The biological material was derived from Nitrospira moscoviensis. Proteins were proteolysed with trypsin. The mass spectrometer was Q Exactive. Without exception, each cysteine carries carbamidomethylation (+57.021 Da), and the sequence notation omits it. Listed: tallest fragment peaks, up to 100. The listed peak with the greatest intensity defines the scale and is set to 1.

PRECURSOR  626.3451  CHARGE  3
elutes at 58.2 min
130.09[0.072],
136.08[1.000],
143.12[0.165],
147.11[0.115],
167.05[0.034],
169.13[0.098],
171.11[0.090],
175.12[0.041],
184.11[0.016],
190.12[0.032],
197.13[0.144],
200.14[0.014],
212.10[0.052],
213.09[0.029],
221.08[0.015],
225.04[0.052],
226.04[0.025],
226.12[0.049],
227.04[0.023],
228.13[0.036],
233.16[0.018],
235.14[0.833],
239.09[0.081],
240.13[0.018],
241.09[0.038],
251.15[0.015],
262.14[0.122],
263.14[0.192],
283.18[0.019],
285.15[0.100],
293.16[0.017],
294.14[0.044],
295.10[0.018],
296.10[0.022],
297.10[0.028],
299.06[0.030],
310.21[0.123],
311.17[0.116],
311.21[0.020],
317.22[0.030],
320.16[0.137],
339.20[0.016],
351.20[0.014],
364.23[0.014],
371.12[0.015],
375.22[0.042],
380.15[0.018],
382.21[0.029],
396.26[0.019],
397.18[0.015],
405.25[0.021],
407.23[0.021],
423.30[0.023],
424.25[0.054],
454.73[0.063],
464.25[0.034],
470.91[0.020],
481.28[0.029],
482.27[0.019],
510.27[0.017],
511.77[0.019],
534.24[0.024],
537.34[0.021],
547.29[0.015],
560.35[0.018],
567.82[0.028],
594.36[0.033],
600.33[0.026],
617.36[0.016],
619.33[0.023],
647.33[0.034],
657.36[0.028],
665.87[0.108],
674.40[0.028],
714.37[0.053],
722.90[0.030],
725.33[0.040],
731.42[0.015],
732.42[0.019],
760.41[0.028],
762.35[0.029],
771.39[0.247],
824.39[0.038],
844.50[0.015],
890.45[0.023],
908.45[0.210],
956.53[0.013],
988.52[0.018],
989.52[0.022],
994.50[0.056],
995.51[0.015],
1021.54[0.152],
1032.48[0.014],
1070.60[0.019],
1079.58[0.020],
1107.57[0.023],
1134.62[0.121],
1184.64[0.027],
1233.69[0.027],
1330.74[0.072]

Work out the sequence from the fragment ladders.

In neutral form, the 3+ precursor at m/z 626.3451 has a mass of 1876.013 Da.

Reading from the C-terminal end, the y series starts at water plus a proton (19.018):
y1 147.11: +128.09 = K
y2 262.14: +115.03 = D
y3 375.22: +113.08 = L/I
y5 600.33: +225.11 = possibly P + Q
y6 657.36: +57.03 = G
y7 714.37: +57.01 = G
y8 771.39: +57.02 = G
y9 908.45: +137.06 = H
y10 1021.54: +113.09 = L/I
y11 1134.62: +113.08 = L/I
y12 1233.69: +99.07 = V
y13 1330.74: +97.05 = P
From the final y ion to the whole peptide (MH+): 546.28 = a stretch of undetermined residues

Series: b; read from: N-terminus; start: a proton (1.007):
b2 263.14: +262.13 = possibly V + Y
b3 320.16: +57.02 = G

From b 320.16, y 1330.74 and the neutral mass: 227.13 = possibly A + R, or L/I + N, or Q + V

The steps fix {262.13}G{227.13}PVLLHGGG{225.11}LDK, where a mass stands for residues that they leave open. Mass does not tell L from I, so L stands for either.

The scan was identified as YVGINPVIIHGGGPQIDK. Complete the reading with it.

262.13: YV, 262.132 by calculation
227.13: IN, 227.127 by calculation
225.11: PQ, 225.111 by calculation
The whole peptide comes to 1876.021 Da, against 1876.013 measured.

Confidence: very high
Ion assignments:
mz,ion
130.09,y1-NH3+
136.08,immonium Y
143.12,int GI-CO
147.11,y1+
169.13,int PV-CO
171.11,int GI
184.11,int NP-CO
197.13,int PV
200.14,int IN-CO
212.10,int NP
226.12,int PQ
228.13,int IN
235.14,a2+
251.15,int IH
262.14,y2+
263.14,b2+
285.15,int GIN
310.21,int PVI
311.17,int NPV
320.16,b3+
339.20,int PQI
364.23,int IIH
375.22,y3+
382.21,int GINP
423.30,int PVII
424.25,int INPV
454.73,y9++
567.82,y11++
600.33,y5+
657.36,y6+
665.87,y13++
714.37,y7+
722.90,y14++
771.39,y8+
890.45,y9-H2O+
908.45,y9+
1021.54,y10+
1134.62,y11+
1233.69,y12+
1330.74,y13+